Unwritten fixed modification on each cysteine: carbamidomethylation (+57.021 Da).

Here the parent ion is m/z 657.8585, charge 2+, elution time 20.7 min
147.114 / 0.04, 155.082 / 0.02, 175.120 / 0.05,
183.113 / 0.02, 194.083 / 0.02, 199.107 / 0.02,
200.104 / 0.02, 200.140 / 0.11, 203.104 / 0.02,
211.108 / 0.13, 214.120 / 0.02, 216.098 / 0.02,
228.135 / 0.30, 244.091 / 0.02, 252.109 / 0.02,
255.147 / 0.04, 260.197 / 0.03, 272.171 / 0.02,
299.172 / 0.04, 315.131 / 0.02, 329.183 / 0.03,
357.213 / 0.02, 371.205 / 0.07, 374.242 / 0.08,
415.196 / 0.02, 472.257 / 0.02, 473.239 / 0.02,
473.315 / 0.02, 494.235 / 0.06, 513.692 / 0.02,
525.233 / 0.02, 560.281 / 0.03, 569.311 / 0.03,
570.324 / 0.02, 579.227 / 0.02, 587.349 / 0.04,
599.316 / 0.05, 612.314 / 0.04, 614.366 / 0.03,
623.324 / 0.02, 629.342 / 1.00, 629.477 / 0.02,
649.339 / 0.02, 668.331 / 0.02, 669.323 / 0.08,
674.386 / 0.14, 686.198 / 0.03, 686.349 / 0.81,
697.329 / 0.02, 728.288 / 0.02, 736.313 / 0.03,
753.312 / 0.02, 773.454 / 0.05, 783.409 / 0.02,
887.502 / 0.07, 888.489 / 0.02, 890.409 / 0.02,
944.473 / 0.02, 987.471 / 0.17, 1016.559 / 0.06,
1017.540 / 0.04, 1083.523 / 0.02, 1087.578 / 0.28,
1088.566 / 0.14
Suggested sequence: VQAENVSNVNLK
Assignment confidence: 0.99
Mods: none
Monoisotopic mass: 1313.6939 Da
Explained intensity: 32%
Specificity: one end was not made by the enzyme
Peaks accounted for: 147.114 (y1); 260.197 (y2); 374.242 (y3); 587.349 (y5); 674.386 (y6); 773.454 (y7); 887.502 (y8); 1087.578 (y10); 228.135 (b2); 299.172 (b3); 357.213 (y3-NH3); 570.324 (y5-NH3); 329.183 (y6-NH3(2+)); 599.316 (y11-H2O(2+)); 211.108 (b2-NH3); 525.233 (b5-NH3); 200.140 (a2); 649.339 (prec-NH3(2+)); 315.131 (internal-AEN); 415.196 (internal-NVSN)

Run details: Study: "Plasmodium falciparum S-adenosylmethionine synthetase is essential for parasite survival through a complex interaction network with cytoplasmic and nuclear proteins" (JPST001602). The digest was prepared with trypsin. Fragmentation was done with HCD.